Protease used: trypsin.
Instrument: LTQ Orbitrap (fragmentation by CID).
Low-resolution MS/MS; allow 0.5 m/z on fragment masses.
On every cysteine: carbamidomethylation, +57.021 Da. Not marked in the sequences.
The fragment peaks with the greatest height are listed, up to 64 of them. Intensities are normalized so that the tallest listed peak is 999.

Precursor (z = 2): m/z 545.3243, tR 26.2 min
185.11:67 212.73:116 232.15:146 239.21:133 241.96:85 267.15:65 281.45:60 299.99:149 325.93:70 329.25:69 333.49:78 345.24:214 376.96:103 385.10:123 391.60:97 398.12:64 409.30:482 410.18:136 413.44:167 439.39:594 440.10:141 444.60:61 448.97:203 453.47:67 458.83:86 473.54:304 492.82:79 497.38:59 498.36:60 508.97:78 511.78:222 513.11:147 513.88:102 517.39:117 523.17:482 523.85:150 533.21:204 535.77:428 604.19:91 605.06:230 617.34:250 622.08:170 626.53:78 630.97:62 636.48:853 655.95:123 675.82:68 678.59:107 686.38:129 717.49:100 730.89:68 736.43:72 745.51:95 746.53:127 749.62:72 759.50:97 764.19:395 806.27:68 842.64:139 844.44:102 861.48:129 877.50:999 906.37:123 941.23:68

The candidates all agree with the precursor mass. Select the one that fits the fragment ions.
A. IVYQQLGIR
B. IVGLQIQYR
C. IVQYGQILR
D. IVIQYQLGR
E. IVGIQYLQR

D
Matched b and y ion counts: 5 for A, 4 for B, 4 for C, 11 for D and 4 for E.

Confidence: 0.99
Ion assignments:
y2	232.15
y3	345.24
y4	473.54
y5	636.48
y7	877.50
y7++	439.39
b5	617.34
b6	745.51
a2	185.11